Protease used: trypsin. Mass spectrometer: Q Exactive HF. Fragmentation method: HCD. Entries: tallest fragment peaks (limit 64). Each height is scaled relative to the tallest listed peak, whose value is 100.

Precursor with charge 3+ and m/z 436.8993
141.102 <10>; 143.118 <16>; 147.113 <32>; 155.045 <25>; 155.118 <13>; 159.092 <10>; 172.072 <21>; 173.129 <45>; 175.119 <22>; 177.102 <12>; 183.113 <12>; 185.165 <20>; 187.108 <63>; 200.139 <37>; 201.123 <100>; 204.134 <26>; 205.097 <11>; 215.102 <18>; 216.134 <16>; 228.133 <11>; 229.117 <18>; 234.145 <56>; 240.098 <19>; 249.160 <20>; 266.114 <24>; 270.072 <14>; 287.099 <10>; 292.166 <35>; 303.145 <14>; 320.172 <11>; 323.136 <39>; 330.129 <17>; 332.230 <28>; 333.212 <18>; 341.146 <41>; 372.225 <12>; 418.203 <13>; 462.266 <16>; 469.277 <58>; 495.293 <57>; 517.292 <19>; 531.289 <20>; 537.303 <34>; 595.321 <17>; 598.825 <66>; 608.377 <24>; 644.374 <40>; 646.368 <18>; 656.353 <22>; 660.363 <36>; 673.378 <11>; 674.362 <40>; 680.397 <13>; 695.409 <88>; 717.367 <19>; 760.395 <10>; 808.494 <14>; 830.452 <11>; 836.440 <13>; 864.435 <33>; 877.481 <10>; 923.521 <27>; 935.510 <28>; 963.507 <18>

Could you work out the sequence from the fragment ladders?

Taking the precursor at m/z 436.8993 with its charge of 3+, we get a neutral mass of 1307.676 Da.

y series (read from the C-terminus; start 19.018, water plus a proton):
y1 147.113: +128.095 = K
y2 204.134: +57.021 = G
y3 332.230: +128.096 = K
y4 495.293: +163.063 = Y
y5 608.377: +113.084 = L/I
y6 695.409: +87.032 = S
y7 808.494: +113.085 = L/I
y8 923.521: +115.027 = D
From the end of the y ladder to the whole peptide (MH+): 385.16 = a gap that this step does not resolve

From the N-terminus, the b series, with one proton (1.007) as its origin:
b2 172.072: +171.065 = a mass that would fit G + N
b3 287.099: +115.027 = D

Joining the ladders at b 287.099 and y 923.521: 99.07 = V

What the steps support is [171.065 Da]DVDLSLYKGK; they leave the rest open. Read L as L or I.

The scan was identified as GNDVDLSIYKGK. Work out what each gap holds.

Gap 171.065 -> GN (171.064)
Calculated mass 1307.672 Da; observed 1307.676 Da.

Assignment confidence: 99%
Ion assignments: 147.11: y1 | 155.05: b2-NH3 | 172.07: b2 | 187.11: y2-NH3 | 204.13: y2 | 270.07: b3-NH3 | 287.10: b3 | 330.13: internal-DVD | 332.23: y3 | 462.27: y8^2+ | 495.29: y4 | 608.38: y5 | 695.41: y6 | 808.49: y7 | 923.52: y8
Probable co-eluting peptide: LYRPGSVGFVSK, 3+, precursor 437.25. Ions: 234.15: y2 | 333.21: y3 | 537.30: y5 | 674.36: b6 | 830.45: b8 | 877.48: y9